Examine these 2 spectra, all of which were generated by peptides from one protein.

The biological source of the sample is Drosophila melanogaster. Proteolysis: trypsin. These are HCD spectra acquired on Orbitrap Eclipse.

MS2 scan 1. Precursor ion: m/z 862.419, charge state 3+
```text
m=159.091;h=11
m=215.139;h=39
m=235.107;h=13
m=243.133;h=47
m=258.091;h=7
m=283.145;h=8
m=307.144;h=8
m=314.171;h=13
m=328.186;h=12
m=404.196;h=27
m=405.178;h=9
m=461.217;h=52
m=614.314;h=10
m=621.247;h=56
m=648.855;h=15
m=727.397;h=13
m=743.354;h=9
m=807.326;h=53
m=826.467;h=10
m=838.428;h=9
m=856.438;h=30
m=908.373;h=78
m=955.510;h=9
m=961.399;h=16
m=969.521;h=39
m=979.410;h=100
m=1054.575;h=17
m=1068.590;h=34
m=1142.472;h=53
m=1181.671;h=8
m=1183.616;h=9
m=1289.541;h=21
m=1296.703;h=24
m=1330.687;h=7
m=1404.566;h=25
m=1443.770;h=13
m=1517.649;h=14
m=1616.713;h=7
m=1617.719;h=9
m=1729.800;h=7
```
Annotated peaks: 307.144: y2, 404.196: y3, 461.217: y4, 621.247: y5, 807.326: y6, 908.373: y7, 979.410: y8, 1142.472: y9, 1289.541: y10, 1404.566: y11, 1517.649: y12, 1616.713: y13, 1729.800: y14, 243.133: b2, 314.171: b3, 743.354: b7, 856.438: b8, 969.521: b9, 1068.590: b10, 1181.671: b11, 1296.703: b12, 648.855: b12++, 1443.770: b13, 961.399: y8-H2O, 838.428: b8-H2O, 215.139: a2, 235.107: int(YA), 258.091: int(PC[+57.0215]), 328.186: int(VLD), 159.091: immonium W, 1617.719: y13 13C
Ranked matches:
1) IEAADDKLIVLDFYATWC[+57.0215]GPC[+57.0215]K [99%]

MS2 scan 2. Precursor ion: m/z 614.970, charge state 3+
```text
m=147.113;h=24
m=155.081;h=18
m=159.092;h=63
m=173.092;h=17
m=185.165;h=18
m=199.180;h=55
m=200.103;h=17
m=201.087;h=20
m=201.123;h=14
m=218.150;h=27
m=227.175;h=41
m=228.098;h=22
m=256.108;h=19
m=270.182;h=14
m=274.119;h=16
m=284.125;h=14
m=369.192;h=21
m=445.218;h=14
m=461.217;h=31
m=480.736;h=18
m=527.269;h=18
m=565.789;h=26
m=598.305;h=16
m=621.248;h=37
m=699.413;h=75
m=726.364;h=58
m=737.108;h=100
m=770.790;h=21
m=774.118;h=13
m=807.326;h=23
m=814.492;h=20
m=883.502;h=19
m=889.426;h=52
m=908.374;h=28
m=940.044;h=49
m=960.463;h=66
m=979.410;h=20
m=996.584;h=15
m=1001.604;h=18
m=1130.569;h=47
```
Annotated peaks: 147.113: y1, 461.217: y4, 621.248: y5, 807.326: y6, 908.374: y7, 979.410: y8, 227.175: b2, 199.180: a2, 159.092: immonium W
Ranked matches:
1) LIVLDFYATWC[+57.0215]GPC[+57.0215]K [99%]
Likely also present: WSLLLVGIAYGAAHQSR, 3+, precursor 614.67. Ions: 274.119: b2, 527.269: y4, 598.305: y5, 726.364: y7, 889.426: y8, 960.463: y9, 1130.569: y11

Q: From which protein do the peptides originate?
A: Thioredoxin-1 (dhd, P47938).

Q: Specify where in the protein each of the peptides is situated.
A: IEAADDKLIVLDFYATWCGPCK (14-35), LIVLDFYATWCGPCK (21-35).

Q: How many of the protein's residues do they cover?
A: Sequence coverage is 21% (22 of 107 residues).